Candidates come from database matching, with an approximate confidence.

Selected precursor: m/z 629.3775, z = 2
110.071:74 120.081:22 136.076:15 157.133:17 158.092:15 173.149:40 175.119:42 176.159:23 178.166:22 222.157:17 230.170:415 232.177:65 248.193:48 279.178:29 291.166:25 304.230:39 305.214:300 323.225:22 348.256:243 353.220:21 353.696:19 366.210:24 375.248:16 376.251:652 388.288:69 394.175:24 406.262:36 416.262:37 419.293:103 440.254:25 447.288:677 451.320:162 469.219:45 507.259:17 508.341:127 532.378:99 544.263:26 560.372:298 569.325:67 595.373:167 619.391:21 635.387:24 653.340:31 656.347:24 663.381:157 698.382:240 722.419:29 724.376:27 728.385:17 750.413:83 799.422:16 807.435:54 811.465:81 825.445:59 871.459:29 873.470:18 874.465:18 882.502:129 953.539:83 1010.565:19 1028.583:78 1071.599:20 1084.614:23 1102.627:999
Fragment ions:
  447.29 b2+
  376.25 b1+
  305.21 tag ion
  560.37 b3+
  348.26 a1+
  698.38 y4+
  595.37 y3+
  451.32 y1+
  663.38 b4+
  882.50 y6+
  508.34 y2+
  419.29 a2+
  532.38 a3+
  750.41 b5+
  811.47 y5+
  807.44 b6+
  722.42 a5+
  635.39 a4+
Possible peptides:
- (tmtpro)-AAICSGK(tmtpro) (firm)
PTMs: a TMTpro tag on the N-terminus and a TMTpro tag on K7
Formula: C42[13C]14H98N10[15N]4O15S
Theoretical neutral mass: 1256.7408 Da
Precursor mass error: -0.3 ppm
Explained intensity: 56%
Bond coverage: 6 of 6
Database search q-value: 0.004
Measured neutral mass: 1256.740 Da
Order taken from the database: none

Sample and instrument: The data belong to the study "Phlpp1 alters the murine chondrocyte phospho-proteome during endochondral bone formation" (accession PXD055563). Organism of origin: Mus musculus. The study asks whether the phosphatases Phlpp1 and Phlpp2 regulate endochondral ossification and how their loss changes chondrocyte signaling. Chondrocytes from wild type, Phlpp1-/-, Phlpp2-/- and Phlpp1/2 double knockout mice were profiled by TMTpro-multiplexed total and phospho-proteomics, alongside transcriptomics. Sample conditions: material: chondrocytes; extract: total protein (unenriched); fraction: 07. The peptides come from proteins digested with trypsin. Note that the instrument was Orbitrap Fusion Lumos.